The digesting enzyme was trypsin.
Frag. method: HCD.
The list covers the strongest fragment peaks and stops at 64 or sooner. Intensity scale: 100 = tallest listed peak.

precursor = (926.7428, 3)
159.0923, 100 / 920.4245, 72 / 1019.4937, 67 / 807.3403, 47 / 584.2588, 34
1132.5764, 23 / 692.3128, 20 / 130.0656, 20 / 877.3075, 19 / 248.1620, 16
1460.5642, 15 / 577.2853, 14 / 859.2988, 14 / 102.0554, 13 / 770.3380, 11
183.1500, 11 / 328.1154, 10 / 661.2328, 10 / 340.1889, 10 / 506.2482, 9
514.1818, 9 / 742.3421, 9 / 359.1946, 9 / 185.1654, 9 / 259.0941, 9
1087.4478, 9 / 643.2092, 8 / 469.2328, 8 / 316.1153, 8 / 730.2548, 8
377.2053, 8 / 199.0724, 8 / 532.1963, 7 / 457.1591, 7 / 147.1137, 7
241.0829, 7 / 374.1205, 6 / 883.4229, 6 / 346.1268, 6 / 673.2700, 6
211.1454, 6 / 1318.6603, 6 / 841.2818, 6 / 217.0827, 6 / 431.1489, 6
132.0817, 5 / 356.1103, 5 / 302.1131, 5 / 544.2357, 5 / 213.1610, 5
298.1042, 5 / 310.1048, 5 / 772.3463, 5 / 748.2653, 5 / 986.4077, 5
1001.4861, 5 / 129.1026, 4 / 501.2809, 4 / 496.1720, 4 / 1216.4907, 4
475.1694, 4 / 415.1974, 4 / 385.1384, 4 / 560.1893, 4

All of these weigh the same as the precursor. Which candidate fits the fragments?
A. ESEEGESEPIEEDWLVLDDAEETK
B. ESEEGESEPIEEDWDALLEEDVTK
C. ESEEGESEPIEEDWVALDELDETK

ESEEGESEPIEEDWLVLDDAEETK (A).

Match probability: 99%
Marked peaks: 102.0554 (a1), 129.1026 (y1-H2O), 147.1137 (y1), 159.0923 (immonium W), 183.1500 (int PI-CO), 185.1654 (int LV-CO), 199.0724 (b2-H2O), 211.1454 (int PI), 213.1610 (int LV), 217.0827 (b2), 241.0829 (int EE-H2O), 248.1620 (y2), 259.0941 (int EE), 298.1042 (int EEG-H2O), 302.1131 (int DW), 316.1153 (int EEG), 328.1154 (b3-H2O), 340.1889 (int EPI), 346.1268 (b3), 356.1103 (int EED-H2O), 359.1946 (y3-H2O), 374.1205 (int EED), 377.2053 (y3), 415.1974 (int DWL), 457.1591 (b4-H2O), 469.2328 (int EPIE), 475.1694 (b4), 506.2482 (y4), 514.1818 (b5-H2O), 532.1963 (b5), 577.2853 (y5), 584.2588 (int PIEED), 661.2328 (b6), 692.3128 (y6), 730.2548 (b7-H2O), 748.2653 (b7), 770.3380 (int PIEEDW), 807.3403 (y7), 859.2988 (b8-H2O), 877.3075 (b8), 920.4245 (y8), 1001.4861 (y9-H2O), 1019.4937 (y9), 1087.4478 (b10), 1132.5764 (y10), 1216.4907 (b11), 1318.6603 (y11), 1460.5642 (b13)